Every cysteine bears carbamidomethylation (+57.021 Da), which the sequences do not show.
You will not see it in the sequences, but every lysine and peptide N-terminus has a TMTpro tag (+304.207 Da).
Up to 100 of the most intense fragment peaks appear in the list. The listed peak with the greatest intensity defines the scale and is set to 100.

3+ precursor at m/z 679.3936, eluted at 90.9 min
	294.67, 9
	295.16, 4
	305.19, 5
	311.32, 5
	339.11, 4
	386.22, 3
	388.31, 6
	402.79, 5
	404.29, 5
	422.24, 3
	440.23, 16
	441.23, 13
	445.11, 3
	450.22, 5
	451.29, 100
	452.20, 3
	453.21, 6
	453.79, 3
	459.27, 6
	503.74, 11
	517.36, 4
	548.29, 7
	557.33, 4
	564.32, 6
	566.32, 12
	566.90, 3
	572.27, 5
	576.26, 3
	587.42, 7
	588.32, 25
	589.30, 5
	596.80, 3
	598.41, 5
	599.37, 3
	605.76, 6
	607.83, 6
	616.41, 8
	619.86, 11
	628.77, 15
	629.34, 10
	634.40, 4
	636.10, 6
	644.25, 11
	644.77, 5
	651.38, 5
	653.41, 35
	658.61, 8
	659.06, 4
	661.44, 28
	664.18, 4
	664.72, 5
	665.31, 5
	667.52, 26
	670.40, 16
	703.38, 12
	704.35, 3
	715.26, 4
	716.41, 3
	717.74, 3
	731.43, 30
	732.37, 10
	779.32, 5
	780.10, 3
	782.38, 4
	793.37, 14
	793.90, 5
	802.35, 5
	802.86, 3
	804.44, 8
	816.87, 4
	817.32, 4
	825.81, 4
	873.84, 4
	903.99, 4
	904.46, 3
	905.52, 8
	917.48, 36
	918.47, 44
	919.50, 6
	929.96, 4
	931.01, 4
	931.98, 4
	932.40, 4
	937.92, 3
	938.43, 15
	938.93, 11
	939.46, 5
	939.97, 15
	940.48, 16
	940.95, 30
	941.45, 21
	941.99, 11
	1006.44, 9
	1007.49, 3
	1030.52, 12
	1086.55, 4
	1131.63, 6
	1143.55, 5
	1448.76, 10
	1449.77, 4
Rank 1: VIVDWLTTTDHK
ID confidence: 98%
Modifications: only the fixed ones; Share of listed intensity explained: 45%; Backbone bonds with an ion: 11 of 11; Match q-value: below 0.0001; Species: Streptomyces formicae; Precursor neutral mass: 2035.159 Da; Residues whose order the peaks leave open: none
Peaks accounted for: 294.67 is y2²⁺, 404.29 is b1, 451.29 is y1, 452.20 is y1 iso1, 503.74 is y6²⁺, 517.36 is b2, 566.32 is b7²⁺, 588.32 is y2, 589.30 is y2 iso1, 598.41 is b3-H2O, 616.41 is b3, 653.41 is y8²⁺, 658.61 is b9-H2O²⁺, 667.52 is b9²⁺, 703.38 is y3, 704.35 is y3 iso1, 731.43 is b4, 732.37 is b4 iso1, 793.37 is b11²⁺, 804.44 is y4, 816.87 is y11²⁺, 905.52 is y5, 917.48 is b5, 1006.44 is y6, 1007.49 is y6 iso1, 1030.52 is b6, 1131.63 is b7, 1448.76 is b10, 1449.77 is b10 iso1

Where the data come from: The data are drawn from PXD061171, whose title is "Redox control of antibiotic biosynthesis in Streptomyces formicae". Taxonomy: Streptomyces formicae. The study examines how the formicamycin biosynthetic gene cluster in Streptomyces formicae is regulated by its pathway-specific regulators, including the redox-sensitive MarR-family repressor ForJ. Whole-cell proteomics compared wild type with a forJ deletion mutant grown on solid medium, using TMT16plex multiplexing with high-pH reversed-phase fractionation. Conditions of this sample: material: whole-cell biomass; medium: SFM agar; time: 5 days growth. The digesting enzyme was trypsin. Fragmentation was carried out by CID, with Orbitrap Eclipse as the instrument. Fragment m/z values are accurate only to about 0.5.